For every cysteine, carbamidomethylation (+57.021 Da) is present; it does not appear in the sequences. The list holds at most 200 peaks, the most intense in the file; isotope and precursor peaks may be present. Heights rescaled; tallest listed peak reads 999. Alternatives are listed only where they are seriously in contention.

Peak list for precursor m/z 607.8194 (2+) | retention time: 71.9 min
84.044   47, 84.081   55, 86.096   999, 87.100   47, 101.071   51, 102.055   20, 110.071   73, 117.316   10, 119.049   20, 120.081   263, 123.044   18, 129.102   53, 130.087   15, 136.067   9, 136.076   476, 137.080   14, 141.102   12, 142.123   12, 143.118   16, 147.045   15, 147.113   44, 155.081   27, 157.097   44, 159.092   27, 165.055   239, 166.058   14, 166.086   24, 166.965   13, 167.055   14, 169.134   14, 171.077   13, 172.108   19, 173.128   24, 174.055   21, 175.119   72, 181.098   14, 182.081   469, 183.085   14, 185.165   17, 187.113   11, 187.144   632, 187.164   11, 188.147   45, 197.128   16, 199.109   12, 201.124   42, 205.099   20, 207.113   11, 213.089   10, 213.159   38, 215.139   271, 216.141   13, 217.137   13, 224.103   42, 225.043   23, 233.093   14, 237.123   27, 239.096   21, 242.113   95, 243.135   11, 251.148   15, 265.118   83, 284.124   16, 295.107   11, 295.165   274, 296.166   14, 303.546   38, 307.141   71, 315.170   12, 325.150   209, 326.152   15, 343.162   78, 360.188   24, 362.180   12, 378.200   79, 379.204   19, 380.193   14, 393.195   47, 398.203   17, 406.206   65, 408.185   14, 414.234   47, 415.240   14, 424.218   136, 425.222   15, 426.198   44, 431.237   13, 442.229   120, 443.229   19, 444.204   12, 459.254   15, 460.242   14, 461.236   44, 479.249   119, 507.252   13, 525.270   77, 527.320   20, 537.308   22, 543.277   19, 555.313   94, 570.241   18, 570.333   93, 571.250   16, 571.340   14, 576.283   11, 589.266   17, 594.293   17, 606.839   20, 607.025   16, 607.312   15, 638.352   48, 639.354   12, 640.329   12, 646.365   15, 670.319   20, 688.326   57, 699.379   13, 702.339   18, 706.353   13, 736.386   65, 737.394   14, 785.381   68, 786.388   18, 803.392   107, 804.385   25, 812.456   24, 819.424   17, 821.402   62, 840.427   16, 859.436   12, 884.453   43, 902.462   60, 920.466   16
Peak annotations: y1 +Y 182.08, y2 +L 295.17, y7 736.39, b2 +TI 215.14, b3 +Y 378.20, b4 +T 479.25, b8 821.40, b9 +V 920.47, y8-H2O 819.42, b2-H2O 197.13, b3-H2O 360.19, b4-H2O 461.24, b7-H2O 702.34, b8-H2O 803.39, b9-H2O 902.46, a2 187.14, int(PG) 155.08, int(TV-CO) 173.13, int(TP-H2O) 181.10, int(VL-CO) 185.17, int(TP) 199.11, int(TV) 201.12, int(VL) 213.16, int(PGS-H2O) 224.10, int(YT-CO) 237.12, int(PGS) 242.11, int(YT) 265.12, int(TPGS) 343.16, int(PGSTV) 442.23, int(PGSTVL) 555.31, imm. L/I 86.10, imm. Y 136.08, imm. L/I isotope 87.10, imm. Y isotope 137.08, y1 isotope 183.09, a2 isotope 188.15, b2 isotope 216.14, y2 isotope 296.17, b3 isotope 379.20, int(PGSTV) isotope 443.23, y7 isotope 737.39
Leading candidate: TIYTPGSTVLY (firm, 99%)
Molecular formula: C57H87N11O18
Calculated monoisotopic mass: 1213.6231 Da
Precursor neutral mass: 1213.624 Da

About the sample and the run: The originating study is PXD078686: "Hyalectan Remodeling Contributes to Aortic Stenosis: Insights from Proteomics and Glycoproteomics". The biological source of the sample is Homo sapiens. Human aortic valve leaflets from heart transplant donors (controls) and from patients with calcific aortic valve disease, the latter split into noncalcified and calcified regions, were profiled by extracellular matrix proteomics to study hyalectan remodelling. This dataset holds the guanidine hydrochloride (core matrisome) extracts. Digestion: trypsin. Acquired on Q Exactive HF with HCD.